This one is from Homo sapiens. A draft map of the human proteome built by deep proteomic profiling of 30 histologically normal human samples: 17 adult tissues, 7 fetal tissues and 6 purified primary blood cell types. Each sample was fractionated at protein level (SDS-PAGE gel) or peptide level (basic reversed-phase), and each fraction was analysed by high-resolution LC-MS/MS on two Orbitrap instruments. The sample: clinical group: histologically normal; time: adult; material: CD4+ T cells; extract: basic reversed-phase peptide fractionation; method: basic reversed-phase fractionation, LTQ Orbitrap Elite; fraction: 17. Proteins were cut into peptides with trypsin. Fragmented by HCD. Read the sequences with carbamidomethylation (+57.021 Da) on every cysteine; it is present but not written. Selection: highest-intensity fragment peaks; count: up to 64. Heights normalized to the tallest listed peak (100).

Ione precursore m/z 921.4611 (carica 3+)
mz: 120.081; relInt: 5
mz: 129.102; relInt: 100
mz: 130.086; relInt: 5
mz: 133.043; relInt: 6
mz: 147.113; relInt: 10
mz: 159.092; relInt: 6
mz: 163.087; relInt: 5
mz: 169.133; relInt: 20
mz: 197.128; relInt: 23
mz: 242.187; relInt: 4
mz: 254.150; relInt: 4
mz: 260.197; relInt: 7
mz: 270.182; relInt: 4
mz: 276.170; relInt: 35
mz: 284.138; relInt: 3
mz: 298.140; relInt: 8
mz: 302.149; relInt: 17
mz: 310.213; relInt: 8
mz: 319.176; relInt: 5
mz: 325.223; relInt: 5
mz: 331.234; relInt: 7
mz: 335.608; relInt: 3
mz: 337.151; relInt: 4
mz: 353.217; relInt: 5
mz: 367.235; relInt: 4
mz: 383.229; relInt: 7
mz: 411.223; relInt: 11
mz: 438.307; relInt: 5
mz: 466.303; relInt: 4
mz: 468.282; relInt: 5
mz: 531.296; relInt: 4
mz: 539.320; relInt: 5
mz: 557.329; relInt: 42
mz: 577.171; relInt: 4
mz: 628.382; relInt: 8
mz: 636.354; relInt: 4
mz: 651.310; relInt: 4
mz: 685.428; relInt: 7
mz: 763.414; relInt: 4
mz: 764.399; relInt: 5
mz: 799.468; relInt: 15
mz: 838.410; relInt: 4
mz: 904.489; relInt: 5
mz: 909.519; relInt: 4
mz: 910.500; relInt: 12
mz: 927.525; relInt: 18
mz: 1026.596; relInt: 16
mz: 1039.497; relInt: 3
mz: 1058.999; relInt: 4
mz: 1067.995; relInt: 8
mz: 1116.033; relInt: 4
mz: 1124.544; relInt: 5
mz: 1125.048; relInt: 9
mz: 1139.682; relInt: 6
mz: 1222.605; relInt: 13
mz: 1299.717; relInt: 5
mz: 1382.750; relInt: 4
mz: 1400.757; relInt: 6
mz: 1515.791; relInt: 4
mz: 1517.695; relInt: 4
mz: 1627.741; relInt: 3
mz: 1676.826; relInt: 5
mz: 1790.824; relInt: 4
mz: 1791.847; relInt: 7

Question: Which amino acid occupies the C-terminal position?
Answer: Lysine, written K.

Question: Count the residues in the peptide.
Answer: The peptide is 23 residues long.

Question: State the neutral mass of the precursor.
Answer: 2761.361 Da; that is (m/z − 1.00728) times 3.

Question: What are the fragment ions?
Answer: 147.113 -> y1 +K; 260.197 -> y2 +I; 331.234 -> y3 +A; 557.329 -> y5 +PE; 685.428 -> y6 +K; 799.468 -> y7 +N; 927.525 -> y8 +Q; 1026.596 -> y9 +V; 1139.682 -> y10 +L; 1299.717 -> y11 +C; 1400.757 -> y12 +T; 1515.791 -> y13 +D; 838.410 -> y14²⁺ +C; 1790.824 -> y15 +D; 1067.995 -> y18²⁺ +GTW; 1124.544 -> y19²⁺ +I; 1222.605 -> y21²⁺ +PV; 319.176 -> b2 +(carb)-FK; 628.382 -> b5 +PVI; 129.102 -> y1-H2O; 130.086 -> y1-NH3; 242.187 -> y2-H2O; 539.320 -> y5-H2O; 909.519 -> y8-H2O; 910.500 -> y8-NH3; 1382.750 -> y12-H2O; 1058.999 -> y18-H2O²⁺; 1116.033 -> y19-NH3²⁺; 302.149 -> b2-NH3; 163.087 -> a1; 169.133 -> int(PV-CO); 197.128 -> int(PV); 270.182 -> int(VIG); 298.140 -> int(PEA); 310.213 -> int(PVI); 325.223 -> int(KPV); 367.235 -> int(PVIG); 411.223 -> int(PEAI); 438.307 -> int(KPVI); 468.282 -> int(PVIGT); 577.171 -> int(WDCD); 120.081 -> imm(F); 133.043 -> imm(C(cam)); 159.092 -> imm(W); 1125.048 -> y19²⁺ 13C

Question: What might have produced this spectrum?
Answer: (carb)-FKPVIGTWDCDTCLVQNKPEAIK
Confidence in the match: 99%

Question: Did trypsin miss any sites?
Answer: No.

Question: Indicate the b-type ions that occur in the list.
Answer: b2 and b5.

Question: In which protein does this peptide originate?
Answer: Nuclear pore complex protein Nup153 (NUP153, P49790), residues 719 to 741.